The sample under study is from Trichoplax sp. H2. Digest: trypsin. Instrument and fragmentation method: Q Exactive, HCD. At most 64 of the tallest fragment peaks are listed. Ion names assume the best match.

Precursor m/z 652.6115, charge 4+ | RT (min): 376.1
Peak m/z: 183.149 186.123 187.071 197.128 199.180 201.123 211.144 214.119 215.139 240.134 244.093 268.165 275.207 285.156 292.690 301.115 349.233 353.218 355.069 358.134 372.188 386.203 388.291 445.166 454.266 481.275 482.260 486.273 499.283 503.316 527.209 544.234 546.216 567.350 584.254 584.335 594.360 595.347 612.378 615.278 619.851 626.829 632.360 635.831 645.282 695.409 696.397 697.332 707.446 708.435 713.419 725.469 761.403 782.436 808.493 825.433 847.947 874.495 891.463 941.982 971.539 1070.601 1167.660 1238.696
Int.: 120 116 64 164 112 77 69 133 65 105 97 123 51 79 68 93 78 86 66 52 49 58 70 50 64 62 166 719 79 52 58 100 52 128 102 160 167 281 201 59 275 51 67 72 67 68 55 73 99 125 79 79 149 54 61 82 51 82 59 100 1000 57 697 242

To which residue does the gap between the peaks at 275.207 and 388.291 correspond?
The observed gap, 113.084, agrees with the residue mass of leucine or isoleucine (L/I), 113.084.

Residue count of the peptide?
The peptide is 24 residues long.

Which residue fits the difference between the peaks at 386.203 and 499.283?
Peak-to-peak difference 113.080; matches leucine or isoleucine (L/I), residue mass 113.084.

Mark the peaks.
275.207: y2 +KK
388.291: y3 +I
503.316: y4 +D
632.360: y5 +E
761.403: y6 +E
874.495: y7 +I
971.539: y8 +P
486.273: y8^2+
1070.601: y9 +V
1167.660: y10 +P
584.335: y10^2+
1238.696: y11 +A
619.851: y11^2+
847.947: y16^2+
891.463: y17^2+ +S
941.982: y18^2+ +T
386.203: b3 +QKE
499.283: b4 +I
612.378: b5 +I
635.831: b12^2+
240.134: b2-17
481.275: b4-18
482.260: b4-17
594.360: b5-18
595.347: b5-17
707.446: b6-18
708.435: b6-17
808.493: b7-18
626.829: b12-18^2+
183.149: internal PI-28
186.123: internal NV-28
187.071: internal GE
197.128: internal PV
211.144: internal PI
214.119: internal NV
215.139: internal IT
244.093: internal EN
268.165: internal VAP
285.156: internal NVA
301.115: internal GEN
358.134: internal GGEN
584.254: internal PIEED

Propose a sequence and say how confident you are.
* QKEIIITSGGENVAPVPIEEDIKK (confident)

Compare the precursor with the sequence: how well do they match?
The calculated m/z comes out at 652.6115, for an error of +0.1 ppm.

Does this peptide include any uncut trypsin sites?
2 found, after K2 and K23.

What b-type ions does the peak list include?
b3, b4, b5 and b12.

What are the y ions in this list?
y2, y3, y4, y5, y6, y7, y8, y9, y10, y11, y16, y17 and y18.